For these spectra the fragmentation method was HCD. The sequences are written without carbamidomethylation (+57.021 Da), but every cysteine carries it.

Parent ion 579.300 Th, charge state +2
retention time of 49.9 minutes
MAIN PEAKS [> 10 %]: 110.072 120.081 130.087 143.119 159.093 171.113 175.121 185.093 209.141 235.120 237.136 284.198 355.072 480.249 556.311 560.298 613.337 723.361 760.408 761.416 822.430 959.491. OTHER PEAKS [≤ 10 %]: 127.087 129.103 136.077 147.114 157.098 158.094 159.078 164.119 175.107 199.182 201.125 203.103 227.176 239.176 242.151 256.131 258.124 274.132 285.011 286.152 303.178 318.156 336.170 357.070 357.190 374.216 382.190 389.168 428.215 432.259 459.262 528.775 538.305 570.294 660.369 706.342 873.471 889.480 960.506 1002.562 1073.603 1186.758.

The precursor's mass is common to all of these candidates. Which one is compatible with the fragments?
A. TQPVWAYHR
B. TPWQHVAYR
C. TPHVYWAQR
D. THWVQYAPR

TPHVYWAQR, choice C.

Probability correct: 99%
Marked peaks:
| m/z | ion |
|---|---|
| 110.072 | imm. H |
| 136.077 | imm. Y |
| 158.094 | y1-NH3 |
| 159.093 | imm. W |
| 171.113 | a2 |
| 175.121 | y1 |
| 209.141 | int. HV-CO |
| 235.120 | int. PH |
| 237.136 | int. HV |
| 258.124 | int. WA |
| 286.152 | y2-NH3 |
| 303.178 | y2 |
| 318.156 | b3-H2O |
| 336.170 | b3 |
| 357.190 | y3-NH3 |
| 374.216 | y3 |
| 428.215 | b7++ |
| 480.249 | y7++ |
| 528.775 | y8++ |
| 560.298 | y4 |
| 570.294 | parent-H2O++ |
| 706.342 | y5-NH3 |
| 723.361 | y5 |
| 822.430 | y6 |
| 959.491 | y7 |